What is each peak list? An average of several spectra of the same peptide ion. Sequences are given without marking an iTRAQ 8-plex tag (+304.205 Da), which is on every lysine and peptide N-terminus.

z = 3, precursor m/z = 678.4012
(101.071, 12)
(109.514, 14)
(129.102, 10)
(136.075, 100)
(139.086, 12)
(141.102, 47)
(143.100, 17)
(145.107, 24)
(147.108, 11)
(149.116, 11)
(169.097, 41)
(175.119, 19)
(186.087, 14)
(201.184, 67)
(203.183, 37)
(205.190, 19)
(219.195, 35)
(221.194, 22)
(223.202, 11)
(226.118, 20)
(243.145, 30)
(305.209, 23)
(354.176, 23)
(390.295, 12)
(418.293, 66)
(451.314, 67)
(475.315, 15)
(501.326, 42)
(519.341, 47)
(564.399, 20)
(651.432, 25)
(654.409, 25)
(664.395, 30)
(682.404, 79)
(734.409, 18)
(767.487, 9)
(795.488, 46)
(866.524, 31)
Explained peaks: 451.31 is y1, 564.40 is y2, 651.43 is y3, 418.29 is b1, 519.34 is b2, 682.40 is b3, 795.49 is b4, 866.52 is b5, 501.33 is b2-H2O, 664.40 is b3-H2O, 390.30 is a1, 654.41 is a3, 767.49 is a4, 141.10 is internal AP-CO, 169.10 is internal AP, 186.09 is internal GQ, 226.12 is internal PAG, 354.18 is internal PAGQ, 101.07 is imm(Q), 136.08 is imm(Y), 305.21 is tag ion
ID: ITYIAPAGQYSLK
Confidence: very high
Other candidates: none close
PTMs: only the fixed ones
Molecular formula: C81[13C]14H153N21[15N]2O25
Theoretical neutral mass: 2032.1818 Da
Bond coverage: 8 of 12
Source protein: V-type proton ATPase catalytic subunit A (VHA-A, O23654)

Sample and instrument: Sample: Arabidopsis thaliana. Tandem mass spectra were obtained by HCD.